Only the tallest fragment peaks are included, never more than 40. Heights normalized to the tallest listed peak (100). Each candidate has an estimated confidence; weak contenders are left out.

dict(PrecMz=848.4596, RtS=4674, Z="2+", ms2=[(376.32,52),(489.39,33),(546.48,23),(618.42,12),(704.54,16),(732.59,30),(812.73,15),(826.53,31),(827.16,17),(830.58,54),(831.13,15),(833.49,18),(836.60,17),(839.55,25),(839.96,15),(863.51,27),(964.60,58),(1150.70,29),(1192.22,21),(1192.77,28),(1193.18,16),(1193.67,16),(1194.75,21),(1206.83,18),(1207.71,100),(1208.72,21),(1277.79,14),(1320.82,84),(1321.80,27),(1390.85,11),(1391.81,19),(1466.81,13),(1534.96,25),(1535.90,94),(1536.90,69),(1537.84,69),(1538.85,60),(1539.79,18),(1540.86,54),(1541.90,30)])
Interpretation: (+304.21)-ALGWTGSTGAALMR [very high]
Modifications: a TMTpro tag on the N-terminus
Calculated monoisotopic mass: 1694.9099 Da
Mass error: -3.1 ppm
Explained intensity: 45%
Backbone bonds with an ion: 9 of 13
Protein match: Cytoplasmic 60S subunit biogenesis factor ZNF622 (ZNF622, Q969S3)
Position in protein: 428-441
Precursor neutral mass: 1694.905 Da
What each peak is:
mz,ion
618.42,y6
863.51,y9
964.60,y10
1150.70,y11
1207.71,y12
1320.82,y13
376.32,b1
489.39,b2
546.48,b3
732.59,b4
833.49,b5
1206.83,b10
1277.79,b11
1390.85,b12
704.54,a4
839.55,precursor-H2O^2+
1208.72,y12 isotope
1321.80,y13 isotope

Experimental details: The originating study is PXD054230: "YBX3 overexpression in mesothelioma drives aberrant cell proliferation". The sample originates from Homo sapiens. The sample: material: cultured cells; extract: OOPS interface (RNA-bound proteins); mixed conditions: mesothelioma patient-derived cell lines 7T, 8T, 13T and healthy primary control cells. The digest was prepared with trypsin. Fragmentation: CID; instrument: Orbitrap Fusion Lumos. Low-resolution MS/MS; allow 0.5 m/z on fragment masses.